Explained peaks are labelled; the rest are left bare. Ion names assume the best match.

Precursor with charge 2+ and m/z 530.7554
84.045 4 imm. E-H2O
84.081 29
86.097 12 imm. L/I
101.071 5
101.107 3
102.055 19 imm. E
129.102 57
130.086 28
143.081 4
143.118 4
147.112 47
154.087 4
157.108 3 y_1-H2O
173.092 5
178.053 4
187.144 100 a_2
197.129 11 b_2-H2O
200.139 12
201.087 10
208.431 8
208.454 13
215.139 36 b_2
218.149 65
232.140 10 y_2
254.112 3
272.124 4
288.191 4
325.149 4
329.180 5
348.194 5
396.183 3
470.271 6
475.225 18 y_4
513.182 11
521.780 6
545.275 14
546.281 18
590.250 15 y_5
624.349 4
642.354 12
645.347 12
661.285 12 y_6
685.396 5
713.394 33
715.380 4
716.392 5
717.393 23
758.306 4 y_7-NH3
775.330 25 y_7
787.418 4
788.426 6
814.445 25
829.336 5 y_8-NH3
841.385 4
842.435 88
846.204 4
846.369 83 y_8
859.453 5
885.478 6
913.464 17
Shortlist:
* TLANADNEGR [99%]
Mods: none; Formula: C41H69N15O18; Calculated mass: 1059.4945 Da; Precursor error: +1.6 ppm; Share of listed intensity explained: 36%; Bond coverage: 6 of 9; Source protein: Acetyl/propionyl-CoA carboxylase, carboxyltransferase subunit (RAM_04820, A0A9R0NRU1); Position in protein: 470-479; Protein's organism: Amycolatopsis mediterranei; Precursor neutral mass: 1059.496 Da; Order taken from the database: T1-L2, N7-E8, G9-R10

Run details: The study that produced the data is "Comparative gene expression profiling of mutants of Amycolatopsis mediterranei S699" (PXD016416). organism=Amycolatopsis mediterranei S699. Peptides were generated by digestion with trypsin. Mass spectrometer: Q Exactive.